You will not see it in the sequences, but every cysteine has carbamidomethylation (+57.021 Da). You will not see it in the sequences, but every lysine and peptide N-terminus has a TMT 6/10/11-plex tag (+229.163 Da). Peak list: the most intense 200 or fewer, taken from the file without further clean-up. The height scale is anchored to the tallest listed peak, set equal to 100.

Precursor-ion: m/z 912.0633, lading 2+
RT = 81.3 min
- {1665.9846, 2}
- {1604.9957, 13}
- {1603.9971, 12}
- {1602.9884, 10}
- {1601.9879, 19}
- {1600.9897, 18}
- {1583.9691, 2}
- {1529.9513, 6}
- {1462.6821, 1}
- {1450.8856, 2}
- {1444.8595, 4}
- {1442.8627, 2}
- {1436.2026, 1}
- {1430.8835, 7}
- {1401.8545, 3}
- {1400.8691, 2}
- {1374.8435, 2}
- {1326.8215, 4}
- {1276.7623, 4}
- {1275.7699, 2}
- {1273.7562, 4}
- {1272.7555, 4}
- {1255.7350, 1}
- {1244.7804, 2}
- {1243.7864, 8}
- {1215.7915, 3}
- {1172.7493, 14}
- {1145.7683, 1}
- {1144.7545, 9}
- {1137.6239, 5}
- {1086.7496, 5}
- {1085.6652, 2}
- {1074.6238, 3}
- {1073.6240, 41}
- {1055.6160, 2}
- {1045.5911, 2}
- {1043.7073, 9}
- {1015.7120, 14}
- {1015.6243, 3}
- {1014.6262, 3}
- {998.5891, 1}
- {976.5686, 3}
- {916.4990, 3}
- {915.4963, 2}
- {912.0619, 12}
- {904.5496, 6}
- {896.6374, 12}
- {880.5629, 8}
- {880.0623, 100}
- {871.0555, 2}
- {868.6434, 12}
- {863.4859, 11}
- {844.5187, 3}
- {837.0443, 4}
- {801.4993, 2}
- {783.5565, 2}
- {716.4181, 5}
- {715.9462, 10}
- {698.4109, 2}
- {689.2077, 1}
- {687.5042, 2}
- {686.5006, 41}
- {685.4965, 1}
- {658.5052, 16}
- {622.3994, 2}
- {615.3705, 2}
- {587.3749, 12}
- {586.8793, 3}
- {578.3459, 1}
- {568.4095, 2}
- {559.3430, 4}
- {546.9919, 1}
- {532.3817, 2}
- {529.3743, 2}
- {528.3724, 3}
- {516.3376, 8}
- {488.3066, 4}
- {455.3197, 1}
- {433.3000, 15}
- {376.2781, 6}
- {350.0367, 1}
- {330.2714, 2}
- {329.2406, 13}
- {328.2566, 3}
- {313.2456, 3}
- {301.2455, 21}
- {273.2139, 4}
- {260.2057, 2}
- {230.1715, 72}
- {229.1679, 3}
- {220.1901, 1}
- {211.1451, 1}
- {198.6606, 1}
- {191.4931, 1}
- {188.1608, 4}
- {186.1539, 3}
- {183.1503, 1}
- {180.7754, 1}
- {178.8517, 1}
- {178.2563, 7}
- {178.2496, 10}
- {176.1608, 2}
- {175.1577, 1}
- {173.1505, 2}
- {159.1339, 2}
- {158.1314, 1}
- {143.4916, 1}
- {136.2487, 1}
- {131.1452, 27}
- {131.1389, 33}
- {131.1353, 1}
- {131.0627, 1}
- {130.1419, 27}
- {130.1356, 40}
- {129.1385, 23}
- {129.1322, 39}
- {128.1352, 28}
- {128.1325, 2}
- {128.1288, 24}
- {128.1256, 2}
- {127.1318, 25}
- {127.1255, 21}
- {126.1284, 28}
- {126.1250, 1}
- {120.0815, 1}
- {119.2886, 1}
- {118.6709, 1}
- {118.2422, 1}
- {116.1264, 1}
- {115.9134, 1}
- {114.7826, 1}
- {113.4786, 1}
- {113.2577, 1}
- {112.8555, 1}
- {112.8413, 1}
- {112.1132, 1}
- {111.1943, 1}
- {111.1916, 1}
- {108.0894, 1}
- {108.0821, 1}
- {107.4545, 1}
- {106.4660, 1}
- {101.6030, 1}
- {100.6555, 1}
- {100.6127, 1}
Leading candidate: VKPIFEAM[+15.9949]GK, 0.99
Molecular formula: C76[13C]12H146N15[15N]3O20S | Share of listed intensity explained: 75% | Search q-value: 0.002 | From protein: 6-phosphogluconate dehydrogenase NAD-binding (Dhaf_1318, B8G256) | Protein positions: 151-160 | Organism: Desulfitobacterium hafniense | Neutral mass: 1822.112 Da
Peak labels:
120.0815: immonium F
126.1250: reporter ion
126.1284: reporter ion
127.1255: reporter ion
127.1318: reporter ion
128.1256: reporter ion
128.1288: reporter ion
128.1325: reporter ion
128.1352: reporter ion
129.1322: reporter ion
129.1385: reporter ion
130.1356: reporter ion
130.1419: reporter ion
131.1353: reporter ion
131.1389: reporter ion
131.1452: reporter ion
230.1715: cleaved tag
301.2455: a1
329.2406: b1
376.2781: y1
433.3000: y2
516.3376: y3-CH4SO
568.4095: internal KPI
586.8793: b6^2
587.3749: y4-CH4SO
622.3994: b7^2
658.5052: a2
686.5006: b2
687.5042: b2 M+1
716.4181: y5-CH4SO
783.5565: b3
863.4859: y6-CH4SO
868.6434: a4
880.0623: prec-CH4SO^2
880.5629: prec-CH4SO^2 M+1
896.6374: b4
912.0619: prec^2
976.5686: y7-CH4SO
1015.7120: a5
1043.7073: b5
1073.6240: y8-CH4SO
1074.6238: y8-CH4SO M+1
1137.6239: y8
1144.7545: a6
1172.7493: b6
1215.7915: a7
1243.7864: b7
1244.7804: b7 M+1
1326.8215: b8-CH4SO
1430.8835: y9-CH4SO

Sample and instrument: The material is from Desulfitobacterium hafniense DCB-2. Experimental condition: strain: DCB-2; material: cells; extract: OFF-Gel peptide fraction; fraction: 11. The proteins were cleaved with trypsin. Fragment spectra were generated by HCD and measured on Orbitrap Fusion Lumos.